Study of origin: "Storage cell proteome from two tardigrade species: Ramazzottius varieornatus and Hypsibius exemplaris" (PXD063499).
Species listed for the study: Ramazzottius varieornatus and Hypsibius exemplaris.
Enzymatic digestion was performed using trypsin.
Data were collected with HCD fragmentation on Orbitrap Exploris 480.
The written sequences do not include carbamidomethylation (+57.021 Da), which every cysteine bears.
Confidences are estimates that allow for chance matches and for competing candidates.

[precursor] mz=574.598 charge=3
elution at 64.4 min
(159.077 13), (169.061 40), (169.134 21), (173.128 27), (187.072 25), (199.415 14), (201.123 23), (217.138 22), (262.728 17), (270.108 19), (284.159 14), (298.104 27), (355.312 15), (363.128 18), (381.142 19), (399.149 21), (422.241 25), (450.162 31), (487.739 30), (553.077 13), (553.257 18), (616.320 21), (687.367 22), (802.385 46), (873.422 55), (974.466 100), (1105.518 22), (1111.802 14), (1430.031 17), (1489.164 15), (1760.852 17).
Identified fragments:
mz,ion
422.241,y4
616.320,y6
687.367,y7
802.385,y8
873.422,y9
974.466,y10
487.739,y10^2
1105.518,y11
553.257,y11^2
187.072,b2
169.061,b2-18
298.104,b3-18
399.149,b4-18
159.077,a2
173.128,int(SL-28)
201.123,int(SL)
Peptide candidates:
1. EGETSLMTADAGHAFGK (near certain, 99%)
Molecular formula: C72H112N20O27S; Intensity explained: 66%; Bond coverage: 8 of 16; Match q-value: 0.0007; From protein: peptidylprolyl isomerase (RvY_08084-1, A0A1D1V4I8); Observed mass: 1720.772 Da; Residues whose order the peaks leave open: E1-G2, E3-L6, G12-H13, A14-K17